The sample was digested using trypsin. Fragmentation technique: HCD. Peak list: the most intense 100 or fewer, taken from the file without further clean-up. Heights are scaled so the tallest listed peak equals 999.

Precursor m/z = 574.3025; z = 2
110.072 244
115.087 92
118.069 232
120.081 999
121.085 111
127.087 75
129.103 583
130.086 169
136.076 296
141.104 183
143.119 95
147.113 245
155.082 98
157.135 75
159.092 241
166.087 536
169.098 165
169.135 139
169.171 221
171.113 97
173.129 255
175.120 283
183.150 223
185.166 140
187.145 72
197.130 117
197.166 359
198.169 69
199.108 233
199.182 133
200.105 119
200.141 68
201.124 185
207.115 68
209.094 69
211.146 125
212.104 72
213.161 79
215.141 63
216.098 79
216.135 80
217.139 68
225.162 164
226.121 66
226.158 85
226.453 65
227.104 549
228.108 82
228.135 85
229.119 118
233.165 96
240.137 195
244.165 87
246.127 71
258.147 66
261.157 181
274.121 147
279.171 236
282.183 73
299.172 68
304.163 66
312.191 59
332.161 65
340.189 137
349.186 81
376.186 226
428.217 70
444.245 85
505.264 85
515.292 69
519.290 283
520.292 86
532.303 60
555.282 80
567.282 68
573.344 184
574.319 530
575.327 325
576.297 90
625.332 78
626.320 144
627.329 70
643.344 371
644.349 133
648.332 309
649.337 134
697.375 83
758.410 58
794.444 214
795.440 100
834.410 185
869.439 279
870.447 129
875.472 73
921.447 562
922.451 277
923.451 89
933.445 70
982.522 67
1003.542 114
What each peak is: 166.087 (y1); 279.171 (y2); 505.264 (y4); 216.135 (b2); 444.245 (b4); 515.292 (b5); 258.147 (b5++); 643.344 (b6); 869.439 (b8); 982.522 (b9); 199.108 (b2-NH3); 312.191 (b3-NH3); 625.332 (b6-H2O); 626.320 (b6-NH3); 340.189 (internal PEL); 428.217 (internal LDAQ); 120.081 (immonium F); 121.085 (immonium F isotope); 644.349 (b6 isotope); 870.447 (b8 isotope)
Proposed sequence: SKLDAQPELF (99%)
Molecular formula: C52H82N12O17
Mass error: -1.4 ppm
Intensity explained: 24%
Backbone bonds with an ion: 6 of 9
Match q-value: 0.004
Neutral mass: 1146.590 Da
Cleavage: one end was not made by the enzyme
Residues the ladder does not order: S1-K2, L3-D4, P7-E8